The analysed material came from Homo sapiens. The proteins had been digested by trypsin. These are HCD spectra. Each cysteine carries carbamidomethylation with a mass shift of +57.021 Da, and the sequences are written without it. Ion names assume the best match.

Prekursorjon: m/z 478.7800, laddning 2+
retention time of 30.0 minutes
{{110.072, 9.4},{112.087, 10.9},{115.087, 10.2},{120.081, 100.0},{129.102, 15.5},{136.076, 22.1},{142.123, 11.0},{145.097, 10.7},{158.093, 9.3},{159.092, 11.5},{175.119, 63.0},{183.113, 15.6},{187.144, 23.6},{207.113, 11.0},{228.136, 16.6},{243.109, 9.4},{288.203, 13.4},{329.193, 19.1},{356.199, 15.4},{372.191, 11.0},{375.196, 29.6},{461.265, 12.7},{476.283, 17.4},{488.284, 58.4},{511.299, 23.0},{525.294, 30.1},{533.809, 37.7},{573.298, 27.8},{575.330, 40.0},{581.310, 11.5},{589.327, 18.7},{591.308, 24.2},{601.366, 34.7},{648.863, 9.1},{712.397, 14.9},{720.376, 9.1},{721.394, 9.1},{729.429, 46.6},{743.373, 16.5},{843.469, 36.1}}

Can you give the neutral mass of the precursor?
Take the m/z, subtract 1.00728, multiply what remains by 2, and you get 955.545 Da.

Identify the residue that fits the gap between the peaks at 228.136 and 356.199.
The match is glutamine (Q): gap 128.063, residue mass 128.059.

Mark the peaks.
112.087 immonium R-NH3; 158.093 y1-NH3; 175.119 y1; 228.136 b2; 356.199 b3; 375.196 y3; 488.284 y4; 601.366 y5; 712.397 y6-NH3; 729.429 y6; 843.469 y7

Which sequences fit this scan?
{"INQLLAER": "99%"}